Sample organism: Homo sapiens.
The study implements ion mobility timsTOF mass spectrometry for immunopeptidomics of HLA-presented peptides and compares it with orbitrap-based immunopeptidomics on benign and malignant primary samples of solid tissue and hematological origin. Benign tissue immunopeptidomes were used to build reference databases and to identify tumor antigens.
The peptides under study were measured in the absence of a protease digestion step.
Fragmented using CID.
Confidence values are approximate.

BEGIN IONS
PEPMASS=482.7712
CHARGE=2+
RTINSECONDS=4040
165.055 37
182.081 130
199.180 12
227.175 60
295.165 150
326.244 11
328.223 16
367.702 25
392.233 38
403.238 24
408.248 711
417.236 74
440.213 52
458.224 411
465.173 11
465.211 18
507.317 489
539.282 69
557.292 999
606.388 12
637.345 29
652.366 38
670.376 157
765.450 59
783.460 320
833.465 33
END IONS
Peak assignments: 182.081 = y1; 295.165 = y2; 408.248 = y3; 507.317 = y4; 458.224 = b4; 557.292 = b5; 670.376 = b6; 783.460 = b7; 440.213 = b4-H2O; 539.282 = b5-H2O; 652.366 = b6-H2O; 765.450 = b7-H2O; 199.180 = internal LL-CO; 227.175 = internal LL; 326.244 = internal VLL
Suggested sequence: ETLNVLLY - 0.60; else ATADVVILY - 0.30
Measured neutral mass: 963.528 Da